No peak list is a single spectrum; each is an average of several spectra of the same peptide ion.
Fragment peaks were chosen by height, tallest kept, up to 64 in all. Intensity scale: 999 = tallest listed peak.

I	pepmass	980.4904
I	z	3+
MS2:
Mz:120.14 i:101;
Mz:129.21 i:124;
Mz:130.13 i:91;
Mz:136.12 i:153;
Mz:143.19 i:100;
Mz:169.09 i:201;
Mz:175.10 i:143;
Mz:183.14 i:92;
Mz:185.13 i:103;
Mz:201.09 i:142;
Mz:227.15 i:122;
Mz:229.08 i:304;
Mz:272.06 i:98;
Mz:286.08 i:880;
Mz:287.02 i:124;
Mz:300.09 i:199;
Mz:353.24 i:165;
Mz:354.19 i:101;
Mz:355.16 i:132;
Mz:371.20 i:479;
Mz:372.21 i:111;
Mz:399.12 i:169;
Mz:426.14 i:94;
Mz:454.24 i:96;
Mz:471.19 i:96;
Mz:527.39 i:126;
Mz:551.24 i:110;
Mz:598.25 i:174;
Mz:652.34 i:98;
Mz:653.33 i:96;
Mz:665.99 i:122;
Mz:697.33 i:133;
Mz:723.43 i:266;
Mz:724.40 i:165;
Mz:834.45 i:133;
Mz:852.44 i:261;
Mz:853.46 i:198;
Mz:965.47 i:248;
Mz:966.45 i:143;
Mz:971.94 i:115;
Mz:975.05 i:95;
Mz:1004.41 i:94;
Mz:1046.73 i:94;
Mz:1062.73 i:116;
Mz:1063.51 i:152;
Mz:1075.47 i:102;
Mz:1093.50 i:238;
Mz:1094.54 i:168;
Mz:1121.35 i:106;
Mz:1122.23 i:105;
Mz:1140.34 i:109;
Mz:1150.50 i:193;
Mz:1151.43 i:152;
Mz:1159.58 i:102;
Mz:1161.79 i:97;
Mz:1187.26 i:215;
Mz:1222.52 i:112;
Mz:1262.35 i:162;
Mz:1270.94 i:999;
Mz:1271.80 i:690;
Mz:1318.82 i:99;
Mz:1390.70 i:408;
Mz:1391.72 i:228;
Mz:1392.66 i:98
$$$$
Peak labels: 120.14 = immonium F, 175.10 = y1, 201.09 = a2, 229.08 = b2, 286.08 = b3, 371.20 = a4, 399.12 = b4, 551.24 = y4, 652.34 = y5, 723.43 = y6, 852.44 = y7, 965.47 = y8, 966.45 = y8 iso1, 971.94 = y17^2, 1093.50 = y9, 1094.54 = y9 iso1, 1187.26 = y21^2, 1222.52 = y22^2, 1270.94 = y23^2, 1318.82 = y24-H2O^2, 1390.70 = y12, 1391.72 = y12 iso1
Suggested sequence: LDGLPAMVQ(+0.98)AVHSNDPTVQLEATTQFR
Est. probability: 75%
Also possible: LDGLPAMVQAVHSN(+0.98)DPTVQLEATTQFR - 20%
The peaks do not settle the modification site.

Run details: The sample comes from Zea mays. Ion dissociation was performed by HCD. Low-resolution MS/MS; allow 0.5 m/z on fragment masses.